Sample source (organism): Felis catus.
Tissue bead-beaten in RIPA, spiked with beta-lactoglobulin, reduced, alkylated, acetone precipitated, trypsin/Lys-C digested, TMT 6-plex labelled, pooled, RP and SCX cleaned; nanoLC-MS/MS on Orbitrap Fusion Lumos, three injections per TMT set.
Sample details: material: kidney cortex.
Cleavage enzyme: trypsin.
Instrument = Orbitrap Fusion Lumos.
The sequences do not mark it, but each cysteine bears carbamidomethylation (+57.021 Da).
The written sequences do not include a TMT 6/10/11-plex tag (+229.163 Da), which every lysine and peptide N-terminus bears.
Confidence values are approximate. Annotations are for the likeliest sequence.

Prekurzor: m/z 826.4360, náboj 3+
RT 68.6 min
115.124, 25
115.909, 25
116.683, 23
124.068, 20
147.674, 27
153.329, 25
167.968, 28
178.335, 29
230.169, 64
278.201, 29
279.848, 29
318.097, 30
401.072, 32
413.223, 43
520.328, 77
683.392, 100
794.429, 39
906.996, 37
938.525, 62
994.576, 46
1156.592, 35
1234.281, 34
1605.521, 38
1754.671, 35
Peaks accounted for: y3 +SGK at 520.33 | y4 +Y at 683.39 | y7 +PTI at 994.58 | b6++ at 413.22 | b7 +I at 938.53 | cleaved tag at 230.17
First choice: THSVNGITEEADPTIYSGK, 90%
Modified residues: only the fixed ones
Formula: C102[13C]8H175N25[15N]2O37
Theoretical neutral mass: 2476.2851 Da
Precursor mass error: +0.4 ppm
Backbone bonds with an ion: 5 of 18
Taxon: Felis catus
Stretches of unproven order: T1-G6, T8-D12, P13-I15, S17-K19